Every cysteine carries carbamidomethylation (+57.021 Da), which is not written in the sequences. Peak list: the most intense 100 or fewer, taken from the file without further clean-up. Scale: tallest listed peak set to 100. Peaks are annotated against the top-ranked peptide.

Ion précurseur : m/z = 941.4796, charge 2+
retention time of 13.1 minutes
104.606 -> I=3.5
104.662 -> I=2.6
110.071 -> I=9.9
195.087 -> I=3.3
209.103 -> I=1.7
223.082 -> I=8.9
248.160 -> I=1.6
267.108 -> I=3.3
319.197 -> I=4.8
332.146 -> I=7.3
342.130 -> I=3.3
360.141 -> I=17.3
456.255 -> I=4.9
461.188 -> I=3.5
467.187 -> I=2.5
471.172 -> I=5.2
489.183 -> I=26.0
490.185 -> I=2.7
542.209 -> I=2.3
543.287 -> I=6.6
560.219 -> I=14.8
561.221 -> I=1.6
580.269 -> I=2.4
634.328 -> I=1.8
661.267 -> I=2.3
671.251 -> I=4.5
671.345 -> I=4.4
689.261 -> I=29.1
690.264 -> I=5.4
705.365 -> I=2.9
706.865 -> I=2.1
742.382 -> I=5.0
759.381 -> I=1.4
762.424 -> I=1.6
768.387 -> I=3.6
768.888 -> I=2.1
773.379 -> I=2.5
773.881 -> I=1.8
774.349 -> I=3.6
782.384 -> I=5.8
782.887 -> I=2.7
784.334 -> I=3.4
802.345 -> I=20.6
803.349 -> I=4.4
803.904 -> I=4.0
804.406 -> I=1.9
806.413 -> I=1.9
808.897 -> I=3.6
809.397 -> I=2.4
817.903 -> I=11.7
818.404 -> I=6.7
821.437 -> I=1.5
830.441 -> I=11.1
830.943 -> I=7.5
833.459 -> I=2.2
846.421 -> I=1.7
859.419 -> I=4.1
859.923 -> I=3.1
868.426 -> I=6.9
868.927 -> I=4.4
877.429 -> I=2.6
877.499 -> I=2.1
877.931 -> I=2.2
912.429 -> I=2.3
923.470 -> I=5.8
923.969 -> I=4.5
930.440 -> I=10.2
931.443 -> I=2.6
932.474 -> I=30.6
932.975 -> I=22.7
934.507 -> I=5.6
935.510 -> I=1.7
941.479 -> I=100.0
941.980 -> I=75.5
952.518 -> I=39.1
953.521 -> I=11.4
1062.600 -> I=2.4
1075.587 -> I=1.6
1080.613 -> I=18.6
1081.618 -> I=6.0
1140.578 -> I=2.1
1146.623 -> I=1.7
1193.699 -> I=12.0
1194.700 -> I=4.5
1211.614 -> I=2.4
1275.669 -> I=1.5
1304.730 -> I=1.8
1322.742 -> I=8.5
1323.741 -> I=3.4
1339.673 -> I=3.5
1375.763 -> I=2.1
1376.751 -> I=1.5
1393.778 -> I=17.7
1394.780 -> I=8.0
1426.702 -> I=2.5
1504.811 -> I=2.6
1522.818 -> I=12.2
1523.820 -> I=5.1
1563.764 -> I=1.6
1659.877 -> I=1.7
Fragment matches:
941.479	parent++
941.980	parent++ isotope
952.518	y9+
932.474	parent-H2O++
689.261	b6+
489.183	b4+
932.975	parent-H2O++ isotope
802.345	b7+
1080.613	y10+
1393.778	y13+
360.141	b3+
560.219	b5+
1522.818	y14+
1193.699	y11+
817.903	b15++
953.521	y9+ isotope
830.441	y15++
930.440	b8+
110.071	imm(H)
223.082	b2+
1322.742	y12+
1394.780	y13+ isotope
830.943	y15++ isotope
332.146	a3+
868.426	b16++
818.404	b15++ isotope
543.287	y5+
1081.618	y10+ isotope
782.384	b14++
934.507	y9-H2O+
690.264	b6+ isotope
471.172	b4-H2O+
1523.820	y14+ isotope
742.382	y7+
456.255	y4+
319.197	y3+
1194.700	y11+ isotope
671.251	b6-H2O+
803.349	b7+ isotope
868.927	b16++ isotope
671.345	y6+
859.419	b16-H2O++
808.897	b15-H2O++
774.349	a7+
461.188	a4+
1339.673	b12+
1323.741	y12+ isotope
784.334	b7-H2O+
342.130	b3-H2O+
195.087	a2+
267.108	internal HE
859.923	b16-H2O++ isotope
490.185	b4+ isotope
782.887	b14++ isotope
931.443	b8+ isotope
1504.811	y14-H2O+
773.379	b14-H2O++
1426.702	b13+
467.187	internal HEAE
809.397	b15-H2O++ isotope
1211.614	b11+
1062.600	y10-H2O+
661.267	a6+
912.429	b8-H2O+
542.209	b5-H2O+
1375.763	y13-H2O+
1140.578	b10+
1304.730	y12-H2O+
634.328	internal PLAQSH
773.881	b14-H2O++ isotope
935.510	y9-H2O+ isotope
1659.877	y15+
209.103	internal HA
1563.764	b14+
561.221	b5+ isotope
248.160	y2+
821.437	y15-H2O++
First choice: (fo)-GHHEAEIKPLAQSHATK [tentative]; else (fo)-GHHEAELKPLAQSHATK [tentative]
The sequence fits with Ile and with Leu.

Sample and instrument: The sample under study is from Homo sapiens. Conditions of this sample: material: right atrium biopsy; clinical group: mitral valve regurgitation; fraction: 12. The sample was digested using trypsin. MS instrument: Q Exactive | fragmentation: HCD.